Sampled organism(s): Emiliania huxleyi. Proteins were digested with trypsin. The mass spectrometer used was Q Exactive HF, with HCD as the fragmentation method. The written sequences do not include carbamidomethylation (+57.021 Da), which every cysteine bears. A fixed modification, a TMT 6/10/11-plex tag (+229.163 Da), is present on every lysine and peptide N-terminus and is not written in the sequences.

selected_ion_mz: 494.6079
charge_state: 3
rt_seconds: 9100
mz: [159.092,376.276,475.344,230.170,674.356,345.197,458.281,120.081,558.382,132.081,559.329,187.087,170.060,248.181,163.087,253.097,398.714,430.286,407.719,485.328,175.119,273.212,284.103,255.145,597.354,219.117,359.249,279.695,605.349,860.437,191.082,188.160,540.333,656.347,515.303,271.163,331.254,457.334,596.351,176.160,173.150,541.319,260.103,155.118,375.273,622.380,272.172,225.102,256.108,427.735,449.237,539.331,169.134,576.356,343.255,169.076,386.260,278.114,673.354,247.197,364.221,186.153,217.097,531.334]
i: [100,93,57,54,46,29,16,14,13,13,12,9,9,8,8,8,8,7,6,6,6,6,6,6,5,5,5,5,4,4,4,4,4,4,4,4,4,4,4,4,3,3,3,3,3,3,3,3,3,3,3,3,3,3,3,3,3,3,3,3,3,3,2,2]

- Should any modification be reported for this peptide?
  Yes; oxidation on M6.

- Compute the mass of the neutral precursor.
  A neutral mass of 1480.802 Da follows from (m/z − 1.00728) × 3.

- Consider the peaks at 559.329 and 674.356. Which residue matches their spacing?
  Subtraction gives 115.027, which matches the residue mass of aspartate (D) (115.027).

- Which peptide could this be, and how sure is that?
  DLTDWM[Oxidation]VK (very high)

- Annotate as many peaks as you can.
    376.276 y1
  475.344 y2
  622.380 y3
  345.197 b1
  458.281 b2
  559.329 b3
  674.356 b4
  860.437 b5
  359.249 y1-NH3
  457.334 y2-H2O
  558.382 y3-CH4SO
  605.349 y3-NH3
  541.319 b3-H2O
  656.347 b4-H2O
  430.286 a2
  531.334 a3
  159.092 Imm-W
  230.170 tag ion

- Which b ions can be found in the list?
  b1, b2, b3, b4 and b5.

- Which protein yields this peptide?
  Actin/actin-like protein alternative (ACT-1, R1FBF9), residues 185 to 192; the same sequence is also encoded elsewhere (other genes: 10).

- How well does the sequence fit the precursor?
  The deviation from the calculated m/z of 494.6073 is +1.2 ppm.

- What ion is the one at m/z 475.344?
  You are looking at y2 at m/z 475.344, which corresponds to the last 2 residues (VK), charge 1+.